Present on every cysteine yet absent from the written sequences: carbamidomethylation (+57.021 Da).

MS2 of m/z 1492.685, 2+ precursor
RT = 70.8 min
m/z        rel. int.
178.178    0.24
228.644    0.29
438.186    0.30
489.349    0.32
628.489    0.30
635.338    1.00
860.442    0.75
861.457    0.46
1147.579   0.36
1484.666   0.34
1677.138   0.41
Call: GFHTEEDIGGLHATIECEQPQPDLYK (prob. 0.60)
Peak assignments:
635.34  y5
860.44  y7

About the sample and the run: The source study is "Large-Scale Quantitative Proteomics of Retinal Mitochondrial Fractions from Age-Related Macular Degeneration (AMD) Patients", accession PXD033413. Source organism: Homo sapiens. Experimental condition: material: retinal pigment epithelium, organelle-enriched fraction; clinical group: early AMD (Minnesota Grading System stage 2). The digestion used trypsin. What were the spectra measured on? Orbitrap Fusion Lumos.